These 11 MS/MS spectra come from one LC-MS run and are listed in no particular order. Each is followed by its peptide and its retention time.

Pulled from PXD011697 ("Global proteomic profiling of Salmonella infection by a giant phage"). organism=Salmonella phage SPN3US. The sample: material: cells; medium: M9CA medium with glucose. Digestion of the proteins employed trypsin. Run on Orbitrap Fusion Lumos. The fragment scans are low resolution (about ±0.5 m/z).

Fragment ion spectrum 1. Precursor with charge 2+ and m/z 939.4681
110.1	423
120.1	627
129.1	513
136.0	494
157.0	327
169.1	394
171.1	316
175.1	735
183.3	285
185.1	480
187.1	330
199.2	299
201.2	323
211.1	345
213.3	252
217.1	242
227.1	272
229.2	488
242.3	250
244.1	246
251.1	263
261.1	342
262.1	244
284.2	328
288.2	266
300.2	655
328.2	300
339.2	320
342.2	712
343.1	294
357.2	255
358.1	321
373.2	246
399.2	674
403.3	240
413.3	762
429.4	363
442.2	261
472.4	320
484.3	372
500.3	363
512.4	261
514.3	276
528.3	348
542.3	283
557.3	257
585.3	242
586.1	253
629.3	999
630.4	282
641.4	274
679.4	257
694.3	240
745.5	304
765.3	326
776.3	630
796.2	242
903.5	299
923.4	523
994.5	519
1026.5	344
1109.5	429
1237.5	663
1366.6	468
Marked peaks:
| m/z | ion |
|---|---|
| 175.1 | y1 |
| 403.3 | y3 |
| 629.3 | y5 |
| 776.3 | y6 |
| 923.4 | y7 |
| 994.5 | y8 |
| 1109.5 | y9 |
| 1237.5 | y11 |
| 1366.6 | y12 |
| 229.2 | b2 |
| 342.2 | b3 |
| 413.3 | b4 |
| 512.4 | b5 |
| 641.4 | b6 |
| 157.0 | y1-H2O |
| 514.3 | y4-H2O |
| 211.1 | b2-H2O |
| 201.2 | a2 |
| 484.3 | a5 |
| 120.1 | immonium F |
| 630.4 | y5 isotope |
Hits:
  IDIAVEGADAFFPEIDR (firm)
RT: 96.0 min

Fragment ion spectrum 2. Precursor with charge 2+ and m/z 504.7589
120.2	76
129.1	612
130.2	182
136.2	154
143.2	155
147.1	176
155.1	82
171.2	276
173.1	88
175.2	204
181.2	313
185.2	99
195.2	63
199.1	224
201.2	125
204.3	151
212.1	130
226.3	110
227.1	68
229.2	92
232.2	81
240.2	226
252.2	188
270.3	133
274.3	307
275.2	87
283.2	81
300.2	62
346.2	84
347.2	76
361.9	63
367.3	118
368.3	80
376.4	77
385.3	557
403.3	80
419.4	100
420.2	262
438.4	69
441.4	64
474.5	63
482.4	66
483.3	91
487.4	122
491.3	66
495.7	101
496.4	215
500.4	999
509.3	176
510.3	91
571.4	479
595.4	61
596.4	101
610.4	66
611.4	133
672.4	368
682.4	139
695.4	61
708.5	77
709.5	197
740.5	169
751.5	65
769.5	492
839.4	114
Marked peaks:
| m/z | ion |
|---|---|
| 175.2 | y1 |
| 274.3 | y2 |
| 403.3 | y3 |
| 500.4 | y4 |
| 571.4 | y5 |
| 672.4 | y6 |
| 769.5 | y7 |
| 385.3 | y7++ |
| 240.2 | b2 |
| 438.4 | b4 |
| 509.3 | b5 |
| 482.4 | y4-H2O |
| 483.3 | y4-NH3 |
| 751.5 | y7-H2O |
| 376.4 | y7-H2O++ |
| 420.2 | b4-H2O |
| 491.3 | b5-H2O |
| 212.1 | a2 |
| 495.7 | p-H2O++ |
Hits:
  (-17.03)-QQPTAPEVR (firm)
RT: 36.9 min

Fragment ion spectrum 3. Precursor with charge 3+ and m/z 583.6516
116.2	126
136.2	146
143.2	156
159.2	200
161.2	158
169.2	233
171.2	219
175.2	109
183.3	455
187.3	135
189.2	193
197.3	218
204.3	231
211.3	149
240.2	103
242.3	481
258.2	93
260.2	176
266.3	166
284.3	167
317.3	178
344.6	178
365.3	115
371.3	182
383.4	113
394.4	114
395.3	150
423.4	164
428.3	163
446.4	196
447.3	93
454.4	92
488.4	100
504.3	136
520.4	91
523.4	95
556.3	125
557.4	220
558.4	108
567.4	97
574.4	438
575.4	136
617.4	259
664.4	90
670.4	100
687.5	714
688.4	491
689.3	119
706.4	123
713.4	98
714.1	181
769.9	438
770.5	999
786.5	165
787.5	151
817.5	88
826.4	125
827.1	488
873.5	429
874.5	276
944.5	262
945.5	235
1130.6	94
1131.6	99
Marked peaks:
| m/z | ion |
|---|---|
| 204.3 | y2 |
| 317.3 | y3 |
| 159.2 | y3++ |
| 446.4 | y4 |
| 574.4 | y5 |
| 687.5 | y6 |
| 786.5 | y7 |
| 873.5 | y8 |
| 189.2 | b2 |
| 260.2 | b3 |
| 423.4 | b4 |
| 520.4 | b5 |
| 706.4 | b7 |
| 242.3 | b3-H2O |
| 161.2 | a2 |
| 395.3 | a4 |
| 428.3 | y4-H2O or y8-H2O++ |
| 136.2 | immonium Y |
| 575.4 | y5 isotope |
| 874.5 | y8 isotope |
Hits:
  STAYPVSVASVIQELGK (firm)
RT: 94.3 min

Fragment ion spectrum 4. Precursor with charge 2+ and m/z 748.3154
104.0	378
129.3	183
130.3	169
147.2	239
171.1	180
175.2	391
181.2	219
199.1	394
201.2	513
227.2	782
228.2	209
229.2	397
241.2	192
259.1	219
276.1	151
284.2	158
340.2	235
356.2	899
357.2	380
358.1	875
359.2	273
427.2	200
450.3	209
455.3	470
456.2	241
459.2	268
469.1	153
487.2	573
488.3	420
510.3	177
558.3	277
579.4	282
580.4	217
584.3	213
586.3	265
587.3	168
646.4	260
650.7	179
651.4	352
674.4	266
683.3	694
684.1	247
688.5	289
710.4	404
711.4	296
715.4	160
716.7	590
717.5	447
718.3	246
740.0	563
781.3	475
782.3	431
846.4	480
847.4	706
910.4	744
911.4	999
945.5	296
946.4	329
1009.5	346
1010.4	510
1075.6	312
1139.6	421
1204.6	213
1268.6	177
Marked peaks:
| m/z | ion |
|---|---|
| 175.2 | y1 |
| 450.3 | y3 |
| 579.4 | y4 |
| 710.4 | y5 |
| 781.3 | y6 |
| 910.4 | y7 |
| 1009.5 | y8 |
| 229.2 | b2 |
| 358.1 | b3 |
| 487.2 | b4 |
| 586.3 | b5 |
| 715.4 | b6 |
| 340.2 | b3-H2O |
| 469.1 | b4-H2O |
| 201.2 | a2 |
| 459.2 | a4 |
| 558.3 | a5 |
| 359.2 | b3 isotope |
Hits:
  MPEEVEAMEM(+15.99)QR (firm)
RT: 54.8 min

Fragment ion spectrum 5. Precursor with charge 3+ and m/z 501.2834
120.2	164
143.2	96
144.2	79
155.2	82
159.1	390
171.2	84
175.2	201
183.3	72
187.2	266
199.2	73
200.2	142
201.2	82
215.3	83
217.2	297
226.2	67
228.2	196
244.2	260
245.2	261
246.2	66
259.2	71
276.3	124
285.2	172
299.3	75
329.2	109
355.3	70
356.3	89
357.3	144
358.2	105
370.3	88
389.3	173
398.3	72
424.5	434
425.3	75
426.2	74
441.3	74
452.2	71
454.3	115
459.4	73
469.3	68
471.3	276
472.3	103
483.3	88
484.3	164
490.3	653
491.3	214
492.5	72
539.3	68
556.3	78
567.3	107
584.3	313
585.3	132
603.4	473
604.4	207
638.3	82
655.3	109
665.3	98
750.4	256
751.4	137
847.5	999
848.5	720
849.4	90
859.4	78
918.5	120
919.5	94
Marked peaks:
| m/z | ion |
|---|---|
| 175.2 | y1 |
| 276.3 | y2 |
| 389.3 | y3 |
| 490.3 | y4 |
| 603.4 | y5 |
| 750.4 | y6 |
| 847.5 | y7 |
| 424.5 | y7++ |
| 918.5 | y8 |
| 187.2 | b2 |
| 244.2 | b3 |
| 357.3 | b4 |
| 471.3 | b5 |
| 584.3 | b6 |
| 655.3 | b7 |
| 259.2 | y2-NH3 |
| 226.2 | b3-H2O |
| 454.3 | b5-NH3 |
| 441.3 | b9-H2O++ |
| 159.1 | a2 |
| 329.2 | a4 |
| 556.3 | a6 |
| 120.2 | immonium F |
| 472.3 | b5 isotope |
| 491.3 | y4 isotope |
| 585.3 | b6 isotope |
| 604.4 | y5 isotope |
| 751.4 | y6 isotope |
Hits:
  DAGLNIAPFITLTR (firm)
RT: 90.8 min

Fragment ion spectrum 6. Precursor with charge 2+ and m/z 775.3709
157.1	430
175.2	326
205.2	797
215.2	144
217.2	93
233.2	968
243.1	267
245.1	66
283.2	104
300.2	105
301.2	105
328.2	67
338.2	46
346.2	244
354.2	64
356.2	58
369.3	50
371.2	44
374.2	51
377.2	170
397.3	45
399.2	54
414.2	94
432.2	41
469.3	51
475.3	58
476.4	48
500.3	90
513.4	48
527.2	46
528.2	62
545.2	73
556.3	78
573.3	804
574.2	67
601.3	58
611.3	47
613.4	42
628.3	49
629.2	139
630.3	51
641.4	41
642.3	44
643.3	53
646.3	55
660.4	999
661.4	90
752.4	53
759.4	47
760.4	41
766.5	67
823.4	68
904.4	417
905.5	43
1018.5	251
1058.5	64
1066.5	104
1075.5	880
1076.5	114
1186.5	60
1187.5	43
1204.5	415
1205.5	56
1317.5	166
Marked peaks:
| m/z | ion |
|---|---|
| 175.2 | y1 |
| 377.2 | y3 |
| 573.3 | y5 |
| 660.4 | y6 |
| 904.4 | y8 |
| 1018.5 | y9 |
| 1075.5 | y10 |
| 1204.5 | y11 |
| 1317.5 | y12 |
| 233.2 | b2 |
| 346.2 | b3 |
| 475.3 | b4 |
| 646.3 | b6 |
| 157.1 | y1-H2O |
| 556.3 | y5-NH3 |
| 642.3 | y6-H2O |
| 643.3 | y6-NH3 |
| 1058.5 | y10-NH3 |
| 1186.5 | y11-H2O |
| 215.2 | b2-H2O |
| 328.2 | b3-H2O |
| 628.3 | b6-H2O |
| 629.2 | b6-NH3 |
| 759.4 | b7-H2O |
| 205.2 | a2 |
| 766.5 | p-H2O++ |
| 574.2 | y5 isotope |
| 630.3 | b6-NH3 isotope |
| 661.4 | y6 isotope |
| 905.5 | y8 isotope |
| 1076.5 | y10 isotope |
| 1205.5 | y11 isotope |
Hits:
  TMLEGNMLSPVSDR (firm)
RT: 61.9 min

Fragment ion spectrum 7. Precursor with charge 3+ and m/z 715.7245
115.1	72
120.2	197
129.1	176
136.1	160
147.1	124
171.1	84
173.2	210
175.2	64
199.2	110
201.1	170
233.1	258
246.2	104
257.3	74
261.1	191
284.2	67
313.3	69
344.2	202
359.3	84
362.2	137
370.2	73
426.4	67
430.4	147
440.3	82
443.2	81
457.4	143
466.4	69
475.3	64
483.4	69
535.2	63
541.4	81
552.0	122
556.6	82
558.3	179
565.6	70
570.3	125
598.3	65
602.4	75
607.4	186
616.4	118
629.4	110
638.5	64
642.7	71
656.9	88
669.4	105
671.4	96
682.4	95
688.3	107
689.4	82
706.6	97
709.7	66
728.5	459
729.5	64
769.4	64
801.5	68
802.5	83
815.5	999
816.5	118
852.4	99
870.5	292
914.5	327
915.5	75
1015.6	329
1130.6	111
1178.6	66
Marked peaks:
| m/z | ion |
|---|---|
| 147.1 | y1 |
| 246.2 | y2 |
| 359.3 | y3 |
| 430.4 | y4 |
| 558.3 | y5 |
| 671.4 | y6 |
| 728.5 | y7 |
| 815.5 | y8 |
| 914.5 | y9 |
| 1015.6 | y10 |
| 1178.6 | y11 |
| 638.5 | y12++ |
| 257.3 | b2 |
| 535.2 | b4 |
| 682.4 | b5 |
| 769.4 | b6 |
| 870.5 | b7 |
| 1130.6 | b9 |
| 616.4 | b10++ |
| 541.4 | y5-NH3 |
| 629.4 | y12-H2O++ |
| 852.4 | b7-H2O |
| 607.4 | b10-H2O++ |
| 656.9 | b11-H2O++ |
| 129.1 | y1-H2O or b2++ |
| 136.1 | immonium Y |
| 729.5 | y7 isotope |
| 816.5 | y8 isotope |
| 915.5 | y9 isotope |
Hits:
  KKYDFSTPYTVSGIQALVK (firm)
RT: 73.8 min

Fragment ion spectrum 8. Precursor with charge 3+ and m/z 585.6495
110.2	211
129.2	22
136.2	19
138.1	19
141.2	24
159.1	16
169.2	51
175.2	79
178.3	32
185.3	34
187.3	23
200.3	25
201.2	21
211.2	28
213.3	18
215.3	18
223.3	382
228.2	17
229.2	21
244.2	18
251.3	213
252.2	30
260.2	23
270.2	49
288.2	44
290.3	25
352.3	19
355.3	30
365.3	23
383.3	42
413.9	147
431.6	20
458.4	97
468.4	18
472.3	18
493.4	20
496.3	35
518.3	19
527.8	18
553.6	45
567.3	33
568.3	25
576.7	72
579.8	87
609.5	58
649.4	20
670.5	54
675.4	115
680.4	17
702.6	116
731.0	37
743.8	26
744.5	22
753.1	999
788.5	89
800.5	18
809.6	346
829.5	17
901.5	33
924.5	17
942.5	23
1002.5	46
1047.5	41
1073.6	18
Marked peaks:
| m/z | ion |
|---|---|
| 175.2 | y1 |
| 458.4 | y4 |
| 670.5 | y6 |
| 413.9 | y7++ |
| 609.5 | y10++ |
| 702.6 | y11++ |
| 753.1 | y12++ |
| 809.6 | y13++ |
| 251.3 | b2 |
| 649.4 | b10++ |
| 229.2 | y2-NH3 |
| 223.3 | a2 |
| 579.8 | p-H2O+++ |
| 110.2 | immonium H |
Hits:
  HITWYLDRPDVLAR (firm)
RT: 66.1 min

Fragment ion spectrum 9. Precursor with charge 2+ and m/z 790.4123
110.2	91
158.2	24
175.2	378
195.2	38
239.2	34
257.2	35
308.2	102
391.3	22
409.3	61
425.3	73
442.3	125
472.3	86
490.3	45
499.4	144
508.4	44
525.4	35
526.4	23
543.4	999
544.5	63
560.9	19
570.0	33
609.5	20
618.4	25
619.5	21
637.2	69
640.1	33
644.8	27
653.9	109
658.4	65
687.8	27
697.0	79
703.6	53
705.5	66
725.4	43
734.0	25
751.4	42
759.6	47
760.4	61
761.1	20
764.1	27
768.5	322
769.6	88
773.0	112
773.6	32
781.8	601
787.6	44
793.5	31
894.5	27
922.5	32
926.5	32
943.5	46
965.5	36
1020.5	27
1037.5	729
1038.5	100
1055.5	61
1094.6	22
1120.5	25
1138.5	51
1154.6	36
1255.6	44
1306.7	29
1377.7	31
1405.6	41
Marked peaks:
| m/z | ion |
|---|---|
| 175.2 | y1 |
| 442.3 | y4 |
| 543.4 | y5 |
| 658.4 | y6 |
| 943.5 | y8 |
| 472.3 | y8++ |
| 705.5 | y12++ |
| 734.0 | y13++ |
| 308.2 | b3 |
| 409.3 | b4 |
| 508.4 | b5 |
| 793.5 | b7 |
| 922.5 | b8 |
| 1037.5 | b9 |
| 1138.5 | b10 |
| 1306.7 | b12 |
| 653.9 | b12++ |
| 1405.6 | b13 |
| 158.2 | y1-NH3 |
| 257.2 | y2-NH3 |
| 425.3 | y4-NH3 |
| 525.4 | y5-H2O |
| 926.5 | y8-NH3 |
| 1055.5 | y9-NH3 |
| 1154.6 | y10-NH3 |
| 1255.6 | y11-NH3 |
| 391.3 | b4-H2O |
| 490.3 | b5-H2O |
| 1020.5 | b9-NH3 |
| 1120.5 | b10-H2O |
| 609.5 | a6 |
| 781.8 | p-H2O++ |
| 110.2 | immonium H |
| 544.5 | y5 isotope |
| 1038.5 | b9 isotope |
Hits:
  IGHTVEREDTPAVR (firm)
RT: 36.7 min

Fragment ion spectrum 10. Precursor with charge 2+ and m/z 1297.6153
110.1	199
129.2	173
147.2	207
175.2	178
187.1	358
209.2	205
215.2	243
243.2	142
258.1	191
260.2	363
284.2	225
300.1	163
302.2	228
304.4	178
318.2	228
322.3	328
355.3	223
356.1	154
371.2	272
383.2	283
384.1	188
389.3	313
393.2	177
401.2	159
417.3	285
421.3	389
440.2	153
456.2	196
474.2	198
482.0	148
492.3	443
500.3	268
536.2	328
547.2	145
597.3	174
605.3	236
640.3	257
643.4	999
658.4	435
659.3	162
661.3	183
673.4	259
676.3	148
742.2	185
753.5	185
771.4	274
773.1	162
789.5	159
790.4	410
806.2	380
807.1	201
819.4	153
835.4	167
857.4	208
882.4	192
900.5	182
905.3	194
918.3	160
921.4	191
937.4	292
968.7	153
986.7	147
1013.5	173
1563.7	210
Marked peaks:
| m/z | ion |
|---|---|
| 147.2 | y1 |
| 389.3 | y3 |
| 536.2 | y4 |
| 673.4 | y5 |
| 658.4 | y11++ |
| 209.2 | b2 |
| 322.3 | b3 |
| 421.3 | b4 |
| 492.3 | b5 |
| 605.3 | b6 |
| 835.4 | b8 |
| 640.3 | b11++ |
| 129.2 | y1-H2O |
| 258.1 | y2-H2O |
Hits:
  HAIVAITEHM(+15.99)C(+57.02)DVDELAHFIEK (good)
RT: 76.3 min

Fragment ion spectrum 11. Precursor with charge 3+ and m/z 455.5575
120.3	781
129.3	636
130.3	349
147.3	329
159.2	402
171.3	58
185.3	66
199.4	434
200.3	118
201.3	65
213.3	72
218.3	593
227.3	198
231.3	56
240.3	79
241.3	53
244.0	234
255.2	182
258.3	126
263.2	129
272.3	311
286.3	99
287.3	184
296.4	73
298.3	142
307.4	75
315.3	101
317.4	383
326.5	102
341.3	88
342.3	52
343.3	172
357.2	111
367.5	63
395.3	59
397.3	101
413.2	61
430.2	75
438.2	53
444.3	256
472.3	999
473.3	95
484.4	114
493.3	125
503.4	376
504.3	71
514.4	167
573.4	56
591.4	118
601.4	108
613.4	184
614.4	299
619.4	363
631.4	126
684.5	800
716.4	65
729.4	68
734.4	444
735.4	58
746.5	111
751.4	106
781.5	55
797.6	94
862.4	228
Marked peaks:
| m/z | ion |
|---|---|
| 147.3 | y1 |
| 218.3 | y2 |
| 317.4 | y3 |
| 503.4 | y4 |
| 631.4 | y5 |
| 746.5 | y6 |
| 272.3 | b2 |
| 343.3 | b3 |
| 472.3 | b4 |
| 619.4 | b5 |
| 734.4 | b6 |
| 862.4 | b7 |
| 129.3 | y1-H2O |
| 614.4 | y5-NH3 |
| 255.2 | b2-NH3 |
| 716.4 | b6-H2O |
| 315.3 | a3 |
| 444.3 | a4 |
| 120.3 | immonium F |
| 159.2 | immonium W |
| 473.3 | b4 isotope |
| 504.3 | y4 isotope |
| 735.4 | b6 isotope |
Hits:
  DRAEFDQWVAK (firm)
RT: 51.1 min